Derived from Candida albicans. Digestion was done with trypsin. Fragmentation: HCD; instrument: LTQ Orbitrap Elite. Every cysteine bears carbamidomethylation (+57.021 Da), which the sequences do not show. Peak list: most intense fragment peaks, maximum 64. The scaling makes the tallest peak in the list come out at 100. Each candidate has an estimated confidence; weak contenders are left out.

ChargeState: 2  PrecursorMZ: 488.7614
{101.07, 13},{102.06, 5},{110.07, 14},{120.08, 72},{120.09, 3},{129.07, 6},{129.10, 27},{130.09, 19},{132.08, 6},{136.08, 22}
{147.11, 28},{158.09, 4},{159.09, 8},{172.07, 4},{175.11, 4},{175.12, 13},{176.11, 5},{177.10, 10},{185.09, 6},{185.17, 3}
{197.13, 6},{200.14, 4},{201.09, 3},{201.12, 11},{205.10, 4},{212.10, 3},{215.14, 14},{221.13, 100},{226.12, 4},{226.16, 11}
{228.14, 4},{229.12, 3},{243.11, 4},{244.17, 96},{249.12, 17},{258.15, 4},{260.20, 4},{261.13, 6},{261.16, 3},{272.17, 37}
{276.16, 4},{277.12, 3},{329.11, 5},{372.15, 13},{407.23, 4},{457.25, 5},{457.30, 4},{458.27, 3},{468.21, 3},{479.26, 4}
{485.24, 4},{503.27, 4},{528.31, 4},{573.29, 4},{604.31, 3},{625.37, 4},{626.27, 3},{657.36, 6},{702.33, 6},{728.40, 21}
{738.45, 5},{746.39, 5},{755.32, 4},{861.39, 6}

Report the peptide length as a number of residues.
9 residues long.

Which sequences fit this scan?
TFAENGIPK
ID confidence: 99%
Next best: n/a

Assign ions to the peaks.
147.11 [y1]; 244.17 [y2]; 528.31 [y5]; 657.36 [y6]; 728.40 [y7]; 249.12 [b2]; 129.10 [y1-H2O]; 130.09 [y1-NH3]; 226.16 [y2-H2O]; 221.13 [a2]; 172.07 [internal NG]; 201.09 [internal AE]; 372.15 [internal AENG]; 102.06 [immonium E]; 120.08 [immonium F]

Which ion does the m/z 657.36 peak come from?
Identity of m/z 657.36: y6 - the last 6 residues (ENGIPK), charge 1+.